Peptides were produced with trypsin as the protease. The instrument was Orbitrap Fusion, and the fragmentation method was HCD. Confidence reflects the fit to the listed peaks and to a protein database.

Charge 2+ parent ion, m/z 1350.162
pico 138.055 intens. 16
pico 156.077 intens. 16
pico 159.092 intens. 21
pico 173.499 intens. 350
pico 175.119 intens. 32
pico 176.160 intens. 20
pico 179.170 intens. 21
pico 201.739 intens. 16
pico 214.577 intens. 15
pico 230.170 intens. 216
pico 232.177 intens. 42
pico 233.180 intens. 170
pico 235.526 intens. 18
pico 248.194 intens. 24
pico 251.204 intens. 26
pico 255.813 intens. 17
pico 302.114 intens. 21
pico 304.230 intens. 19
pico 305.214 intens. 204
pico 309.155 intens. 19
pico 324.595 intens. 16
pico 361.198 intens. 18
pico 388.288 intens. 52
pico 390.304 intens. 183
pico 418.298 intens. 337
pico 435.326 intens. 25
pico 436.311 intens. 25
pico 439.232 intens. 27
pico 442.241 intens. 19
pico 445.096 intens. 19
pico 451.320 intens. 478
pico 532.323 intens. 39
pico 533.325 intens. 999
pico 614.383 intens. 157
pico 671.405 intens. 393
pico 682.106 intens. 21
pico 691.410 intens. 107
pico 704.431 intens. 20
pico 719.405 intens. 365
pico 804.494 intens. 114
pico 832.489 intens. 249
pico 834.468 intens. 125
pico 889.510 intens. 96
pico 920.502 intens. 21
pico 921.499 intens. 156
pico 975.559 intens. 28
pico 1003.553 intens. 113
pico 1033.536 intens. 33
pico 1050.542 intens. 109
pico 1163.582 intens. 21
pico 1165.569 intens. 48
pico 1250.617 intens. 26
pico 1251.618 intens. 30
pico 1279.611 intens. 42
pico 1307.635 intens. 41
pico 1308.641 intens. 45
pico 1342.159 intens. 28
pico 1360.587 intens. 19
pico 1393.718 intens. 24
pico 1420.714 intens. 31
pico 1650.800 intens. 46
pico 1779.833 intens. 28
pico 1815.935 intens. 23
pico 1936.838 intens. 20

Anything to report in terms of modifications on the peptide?
Yes, a TMTpro tag on the N-terminus, carbamidomethylation on C7 and a TMTpro tag on K18.

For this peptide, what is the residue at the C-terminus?
That is lysine (K).

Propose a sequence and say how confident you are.
(+304.21)-LDWLGNC(+57.02)SGLNDESYGYK(+304.21), very strong

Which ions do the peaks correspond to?
451.320 y1 | 614.383 y2 | 671.405 y3 | 834.468 y4 | 921.499 y5 | 1050.542 y6 | 1165.569 y7 | 1279.611 y8 | 418.298 b1 | 533.325 b2 | 719.405 b3 | 832.489 b4 | 889.510 b5 | 1003.553 b6 | 1163.582 b7 | 1250.617 b8 | 1307.635 b9 | 1420.714 b10 | 390.304 a1 | 691.410 a3 | 804.494 a4 | 975.559 a6 | 302.114 int DW | 159.092 W immonium | 305.214 tag ion | 1251.618 b8 13C | 1308.641 b9 13C

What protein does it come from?
Sodium/potassium-transporting ATPase subunit beta-1 (Atp1b1, P07340), residues 153 to 170.

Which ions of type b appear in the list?
b1, b2, b3, b4, b5, b6, b7, b8, b9 and b10.

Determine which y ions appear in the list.
y1, y2, y3, y4, y5, y6, y7 and y8.

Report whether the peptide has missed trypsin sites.
Count: 0.